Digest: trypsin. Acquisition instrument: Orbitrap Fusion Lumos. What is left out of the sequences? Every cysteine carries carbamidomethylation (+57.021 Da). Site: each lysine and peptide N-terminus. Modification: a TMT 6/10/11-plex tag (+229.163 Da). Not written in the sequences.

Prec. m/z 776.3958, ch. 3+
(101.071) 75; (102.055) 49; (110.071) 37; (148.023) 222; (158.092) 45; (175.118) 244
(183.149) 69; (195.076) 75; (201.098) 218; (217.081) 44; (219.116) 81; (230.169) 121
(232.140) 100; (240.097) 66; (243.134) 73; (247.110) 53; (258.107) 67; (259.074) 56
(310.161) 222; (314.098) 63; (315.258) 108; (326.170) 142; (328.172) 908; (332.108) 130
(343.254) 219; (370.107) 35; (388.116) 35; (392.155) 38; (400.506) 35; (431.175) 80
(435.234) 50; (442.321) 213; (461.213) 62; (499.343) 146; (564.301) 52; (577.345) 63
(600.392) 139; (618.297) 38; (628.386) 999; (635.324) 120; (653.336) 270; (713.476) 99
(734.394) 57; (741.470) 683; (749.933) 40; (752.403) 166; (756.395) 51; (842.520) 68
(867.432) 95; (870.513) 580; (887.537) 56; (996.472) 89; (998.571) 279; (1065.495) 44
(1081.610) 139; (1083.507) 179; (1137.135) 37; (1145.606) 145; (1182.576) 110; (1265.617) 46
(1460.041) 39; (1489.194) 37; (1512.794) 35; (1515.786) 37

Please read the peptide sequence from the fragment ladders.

Precursor (3+) at m/z 776.3958: neutral mass 2326.166 Da.

The y ladder begins at 19.018 (water plus a proton) and is read from the C-terminus:
y1 175.118: +156.100 = R
y2 328.172: +153.054 = H(+15.99)
y? 653.336: +325.164 = a gap that this step does not resolve
y? 752.403: +99.067 = V
y? 867.432: +115.029 = D
y? 996.472: +129.040 = E
y? 1083.507: +87.035 = S
y? 1182.576: +99.069 = V
Delta (MH+ - last y): 1144.60 = a gap that this step does not resolve

b series | from N-terminus | start H+ (1.007):
b1 343.254: +342.247 = L/I with the terminal +229.16
b2 442.321: +99.067 = V
b3 499.343: +57.022 = G
b4 628.386: +129.043 = E
b5 741.470: +113.084 = L/I
b6 870.513: +129.043 = E
b7 998.571: +128.058 = Q
b8 1145.606: +147.035 = M(+15.99)

Together the steps give LVGELEQM(+15.99)VSEDV[gap 325.164]H(+15.99)R, with each open stretch written as its mass. Mass does not tell L from I, so L stands for either.

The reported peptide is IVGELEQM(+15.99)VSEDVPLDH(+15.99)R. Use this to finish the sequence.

PLD accounts for the 325.164 gap (calc. 325.164).
Total: 2326.168 Da calculated, 2326.166 Da from the precursor.

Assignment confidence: strong, 90%
Ion assignments:
- 101.071: imm. Q
- 102.055: imm. E
- 110.071: imm. H
- 158.092: y1-NH3
- 175.118: y1
- 217.081: internal SE
- 219.116: internal M(+15.99)V-CO
- 230.169: whole tag
- 240.097: internal EQ-H2O
- 243.134: internal EL
- 247.110: internal M(+15.99)V
- 258.107: internal EQ
- 310.161: y2-H2O
- 314.098: internal SED-H2O
- 315.258: a1
- 326.170: internal PLD
- 328.172: y2
- 332.108: internal SED
- 343.254: b1
- 431.175: internal VSED
- 442.321: b2
- 499.343: b3
- 600.392: a4
- 628.386: b4
- 635.324: y5-H2O
- 653.336: y5
- 713.476: a5
- 734.394: y6-H2O
- 741.470: b5
- 752.403: y6
- 842.520: a6
- 867.432: y7
- 870.513: b6
- 996.472: y8
- 998.571: b7
- 1065.495: y9-H2O
- 1081.610: b8-CH4SO
- 1083.507: y9
- 1145.606: b8
- 1182.576: y10
- 1265.617: y11-CH4SO